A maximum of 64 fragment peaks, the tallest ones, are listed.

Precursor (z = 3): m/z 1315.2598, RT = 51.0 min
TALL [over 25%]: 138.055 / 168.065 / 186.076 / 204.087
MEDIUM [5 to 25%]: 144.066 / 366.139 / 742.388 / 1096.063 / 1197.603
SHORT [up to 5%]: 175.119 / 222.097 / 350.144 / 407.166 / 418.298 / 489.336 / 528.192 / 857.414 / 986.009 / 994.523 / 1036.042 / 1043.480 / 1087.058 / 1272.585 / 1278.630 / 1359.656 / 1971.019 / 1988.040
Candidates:
1. [TMTpro]-LANLTQGEDQYYLR, glycosylated (about 1956 Da of glycan, composition uncertain) [probable]
Measured neutral mass: 3942.758 Da
Assignments: 138.055 -> oxonium HexNAc fragment, 204.087 -> oxonium HexNAc, 186.076 -> oxonium HexNAc-H2O, 168.065 -> oxonium HexNAc-2H2O, 1096.063 -> Y1^2, 366.139 -> oxonium HexHexNAc, 144.066 -> oxonium HexNAc fragment, 742.388 -> y5, 1197.603 -> Y2^2, 1988.040 -> Y0, 994.523 -> Y0^2, 1278.630 -> Y3^2, 418.298 -> b1, 1359.656 -> Y4^2, 1043.480 -> y8, 1272.585 -> y10, 857.414 -> y6, 175.119 -> y1, 489.336 -> b2, 528.192 -> oxonium Hex2HexNAc

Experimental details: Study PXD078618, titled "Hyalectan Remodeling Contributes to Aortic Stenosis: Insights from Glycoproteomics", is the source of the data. Origin (species): Homo sapiens. Sample details: material: aortic valve leaflet; extract: guanidine HCl extract, glycopeptide enriched (HILIC-Z); multiplexed groups: control valve, noncalcified and calcified regions of diseased valve, pooled reference. The protease used was trypsin. Spectra were recorded on Orbitrap Ascend using HCD fragmentation.